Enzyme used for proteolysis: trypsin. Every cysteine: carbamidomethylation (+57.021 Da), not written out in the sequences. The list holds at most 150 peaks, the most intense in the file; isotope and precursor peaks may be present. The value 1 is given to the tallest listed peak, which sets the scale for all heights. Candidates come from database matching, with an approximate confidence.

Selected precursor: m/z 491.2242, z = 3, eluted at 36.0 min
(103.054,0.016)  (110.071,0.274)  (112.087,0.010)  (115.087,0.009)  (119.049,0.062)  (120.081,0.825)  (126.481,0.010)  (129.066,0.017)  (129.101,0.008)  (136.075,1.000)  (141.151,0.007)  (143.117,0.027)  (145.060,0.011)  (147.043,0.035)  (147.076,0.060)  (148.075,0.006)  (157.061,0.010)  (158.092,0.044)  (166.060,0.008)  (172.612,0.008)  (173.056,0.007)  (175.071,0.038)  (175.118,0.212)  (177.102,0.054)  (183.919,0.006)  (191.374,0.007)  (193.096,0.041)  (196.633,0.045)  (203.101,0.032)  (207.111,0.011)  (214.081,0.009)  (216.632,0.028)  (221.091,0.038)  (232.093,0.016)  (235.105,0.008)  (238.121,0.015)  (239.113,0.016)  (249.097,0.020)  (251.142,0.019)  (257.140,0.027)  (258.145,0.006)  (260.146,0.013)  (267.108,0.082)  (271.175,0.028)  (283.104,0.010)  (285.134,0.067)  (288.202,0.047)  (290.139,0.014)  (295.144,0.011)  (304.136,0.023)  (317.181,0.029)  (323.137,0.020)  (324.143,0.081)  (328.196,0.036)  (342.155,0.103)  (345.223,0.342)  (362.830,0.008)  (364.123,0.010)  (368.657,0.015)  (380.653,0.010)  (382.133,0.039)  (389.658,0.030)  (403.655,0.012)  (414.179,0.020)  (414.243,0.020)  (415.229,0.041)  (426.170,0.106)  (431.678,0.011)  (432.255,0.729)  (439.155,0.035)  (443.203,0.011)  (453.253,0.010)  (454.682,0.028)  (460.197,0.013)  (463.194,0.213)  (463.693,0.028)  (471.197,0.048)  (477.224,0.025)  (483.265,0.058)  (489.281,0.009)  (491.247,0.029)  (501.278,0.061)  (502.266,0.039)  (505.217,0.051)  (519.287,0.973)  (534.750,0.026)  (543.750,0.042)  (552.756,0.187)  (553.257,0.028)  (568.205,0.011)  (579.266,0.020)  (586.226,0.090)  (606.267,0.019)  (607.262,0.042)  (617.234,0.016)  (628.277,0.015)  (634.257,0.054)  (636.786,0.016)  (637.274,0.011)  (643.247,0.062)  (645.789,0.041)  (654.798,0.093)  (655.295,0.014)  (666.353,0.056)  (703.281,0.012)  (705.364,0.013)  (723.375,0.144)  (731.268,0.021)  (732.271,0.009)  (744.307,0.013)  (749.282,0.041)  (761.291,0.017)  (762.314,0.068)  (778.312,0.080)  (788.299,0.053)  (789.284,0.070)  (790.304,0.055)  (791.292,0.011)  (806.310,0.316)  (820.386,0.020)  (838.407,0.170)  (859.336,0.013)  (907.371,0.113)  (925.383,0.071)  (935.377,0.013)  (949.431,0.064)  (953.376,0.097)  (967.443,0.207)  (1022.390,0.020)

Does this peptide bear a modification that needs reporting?
No, there is none to report.

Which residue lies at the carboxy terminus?
Arginine, i.e. R.

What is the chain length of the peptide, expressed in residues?
A total of 13 residues.

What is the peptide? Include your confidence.
YGFHEDGFSSGIR
Probability correct: 99%

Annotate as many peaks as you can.
175.118: y1, 288.202: y2, 345.223: y3, 432.255: y4, 216.632: y4^2, 519.287: y5, 260.146: y5^2, 666.353: y6, 723.375: y7, 838.407: y8, 967.443: y9, 552.756: y10^2, 654.798: y12^2, 221.091: b2, 505.217: b4, 634.257: b5, 749.282: b6, 806.310: b7, 403.655: b7^2, 953.376: b8, 158.092: y1-NH3, 271.175: y2-NH3, 328.196: y3-NH3, 414.243: y4-H2O, 415.229: y4-NH3, 501.278: y5-H2O, 251.142: y5-H2O^2, 705.364: y7-H2O, 820.386: y8-H2O, 949.431: y9-H2O, 543.750: y10-H2O^2, 645.789: y12-H2O^2, 788.299: b7-H2O, 1022.390: b9-H2O, 193.096: a2, 477.224: a4, 606.267: a5, 778.312: a7, 925.383: a8, 145.060: internal-SG, 147.076: internal-SS-CO, 157.061: internal-SS-H2O, 173.056: internal-DG, 175.071: internal-SS, 207.111: internal-FS-CO, 214.081: internal-SSG-H2O, 232.093: internal-SSG, 235.105: internal-FS, 239.113: internal-HE-CO, 249.097: internal-HE-H2O, 257.140: internal-FH-CO, 258.145: internal-SGI, 267.108: internal-HE, 285.134: internal-FH, 342.155: internal-GFH, 364.123: internal-HED-H2O, 382.133: internal-HED, 414.179: internal-FHE, 439.155: internal-HEDG, 471.197: internal-GFHE, 110.071: H immonium, 112.087: R-NH3 immonium, 120.081: F immonium, 136.075: Y immonium, 553.257: y10^2 13C, 655.295: y12^2 13C

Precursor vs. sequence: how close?
The theoretical value, m/z 491.2249, yields a relative error of -1.4 ppm.

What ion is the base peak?
The signal at m/z 136.075 corresponds to Y immonium, namely the immonium ion of tyrosine.

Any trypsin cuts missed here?
No missed sites.